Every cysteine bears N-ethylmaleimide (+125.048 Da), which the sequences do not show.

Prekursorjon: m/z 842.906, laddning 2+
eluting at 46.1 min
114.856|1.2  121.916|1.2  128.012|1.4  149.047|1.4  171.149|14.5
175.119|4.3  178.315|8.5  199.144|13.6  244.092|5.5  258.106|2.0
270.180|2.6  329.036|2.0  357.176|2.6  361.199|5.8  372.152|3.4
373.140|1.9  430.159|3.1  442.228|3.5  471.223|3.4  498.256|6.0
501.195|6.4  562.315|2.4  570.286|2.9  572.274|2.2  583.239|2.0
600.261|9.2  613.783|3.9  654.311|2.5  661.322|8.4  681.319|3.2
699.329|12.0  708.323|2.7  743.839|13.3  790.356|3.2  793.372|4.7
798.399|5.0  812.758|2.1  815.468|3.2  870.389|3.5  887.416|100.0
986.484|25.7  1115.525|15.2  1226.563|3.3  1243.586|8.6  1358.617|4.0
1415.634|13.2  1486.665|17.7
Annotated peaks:
m/z 175.12: y1
m/z 361.20: y2
m/z 498.26: y3
m/z 661.32: y4
m/z 790.36: y5
m/z 887.42: y6
m/z 986.48: y7
m/z 1115.53: y8
m/z 1243.59: y9
m/z 1358.62: y10
m/z 1415.63: y11
m/z 708.32: y11²⁺
m/z 1486.67: y12
m/z 743.84: y12²⁺
m/z 793.37: y13²⁺
m/z 199.14: b2
m/z 270.18: b3
m/z 442.23: b5
m/z 570.29: b6
m/z 699.33: b7
m/z 798.40: b8
m/z 870.39: y6-NH3
m/z 1226.56: y9-NH3
m/z 613.78: y9-NH3²⁺
m/z 681.32: b7-H2O
m/z 171.15: a2
m/z 244.09: int. DQ
m/z 258.11: int. QE
m/z 357.18: int. QEV
m/z 372.15: int. AGDQ
m/z 430.16: int. GDQE
Candidates, best first:
#1 VVAGDQEVPEYHWR: 99%
Calculated monoisotopic mass: 1683.8005 Da | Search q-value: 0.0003 | Measured neutral mass: 1683.797 Da

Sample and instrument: Species listed for the study: Yarrowia lipolytica and Rhodotorula toruloides. Recorded for this sample: strain: IFO0880; material: cells; method: label-free data-dependent acquisition, Orbitrap Fusion Lumos. Peptides were produced with trypsin as the protease. Fragment ions were generated by HCD.